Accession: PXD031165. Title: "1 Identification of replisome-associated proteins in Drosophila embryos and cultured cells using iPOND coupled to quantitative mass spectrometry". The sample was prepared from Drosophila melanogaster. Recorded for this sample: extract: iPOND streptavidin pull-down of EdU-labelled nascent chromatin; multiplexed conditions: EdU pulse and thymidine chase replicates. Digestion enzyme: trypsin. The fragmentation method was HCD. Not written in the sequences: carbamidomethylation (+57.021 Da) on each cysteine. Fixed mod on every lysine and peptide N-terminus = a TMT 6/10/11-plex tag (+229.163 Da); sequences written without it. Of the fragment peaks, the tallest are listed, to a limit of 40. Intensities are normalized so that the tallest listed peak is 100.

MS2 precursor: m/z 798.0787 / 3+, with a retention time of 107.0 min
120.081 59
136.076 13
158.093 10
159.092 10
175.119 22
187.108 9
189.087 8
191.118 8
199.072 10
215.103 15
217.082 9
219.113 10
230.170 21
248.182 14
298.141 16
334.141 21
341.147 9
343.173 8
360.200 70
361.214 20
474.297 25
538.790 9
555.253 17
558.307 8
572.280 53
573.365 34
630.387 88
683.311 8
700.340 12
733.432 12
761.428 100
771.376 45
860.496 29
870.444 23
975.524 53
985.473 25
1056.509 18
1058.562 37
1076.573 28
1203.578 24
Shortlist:
1) MLVGMVDTIFADVAQPDQGR - almost certain
Elemental formula: C101[13C]4H171N26[15N]O32S2
Matched intensity: 93%
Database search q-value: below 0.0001
Assignments:
175.119  y1
360.200  y3
572.280  y5
700.340  y6
771.376  y7
870.444  y8
985.473  y9
1056.509  y10
1203.578  y11
361.214  b1
474.297  b2
573.365  b3
630.387  b4
761.428  b5
860.496  b6
975.524  b7
1076.573  b8
158.093  y1-NH3
343.173  y3-NH3
555.253  y5-NH3
683.311  y6-NH3
1058.562  b8-H2O
733.432  a5
187.108  int. VD-CO
189.087  int. DT-CO
191.118  int. FA-CO
199.072  int. DT-H2O
215.103  int. VD
217.082  int. DT
219.113  int. FA
334.141  int. FAD
341.147  int. QPD
120.081  immonium F
230.170  tag ion